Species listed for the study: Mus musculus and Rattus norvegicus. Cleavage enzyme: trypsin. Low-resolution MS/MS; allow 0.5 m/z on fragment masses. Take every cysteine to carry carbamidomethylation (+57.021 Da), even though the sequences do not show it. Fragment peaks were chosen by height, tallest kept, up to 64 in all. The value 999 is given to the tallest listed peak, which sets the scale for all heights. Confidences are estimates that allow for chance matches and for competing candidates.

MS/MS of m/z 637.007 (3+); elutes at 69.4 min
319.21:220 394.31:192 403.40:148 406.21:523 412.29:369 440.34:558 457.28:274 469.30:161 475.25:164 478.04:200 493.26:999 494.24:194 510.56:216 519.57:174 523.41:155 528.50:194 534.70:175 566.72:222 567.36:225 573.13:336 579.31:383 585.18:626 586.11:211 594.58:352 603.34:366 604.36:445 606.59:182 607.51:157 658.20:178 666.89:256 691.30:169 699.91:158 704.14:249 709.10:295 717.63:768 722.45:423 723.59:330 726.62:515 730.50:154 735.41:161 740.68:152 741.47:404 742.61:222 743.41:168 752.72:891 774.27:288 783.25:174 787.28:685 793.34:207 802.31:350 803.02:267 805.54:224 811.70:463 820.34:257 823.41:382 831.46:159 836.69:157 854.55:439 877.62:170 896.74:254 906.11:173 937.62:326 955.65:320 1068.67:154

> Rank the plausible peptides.
VGLGITTVLTMTTQSSGSR
P(correct): 99%
Alternatives: none

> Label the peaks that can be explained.
319.21 -> y(3); 406.21 -> y(4); 493.26 -> y(5); 722.45 -> y(7); 823.41 -> y(8); 478.04 -> y(9)++; 528.50 -> y(10)++; 735.41 -> y(14)++; 820.34 -> y(16)++; 440.34 -> b(5); 741.47 -> b(8); 854.55 -> b(9); 955.65 -> b(10); 594.58 -> b(12)++; 709.10 -> b(14)++; 752.72 -> b(15)++; 475.25 -> y(5)-H2O; 1068.67 -> b(11)-H2O; 699.91 -> b(14)-H2O++; 412.29 -> y(8)++ or a(5); 494.24 -> y(5) isotope; 742.61 -> b(8) isotope

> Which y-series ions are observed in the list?
y3, y4, y5, y7, y8, y9, y10, y14 and y16.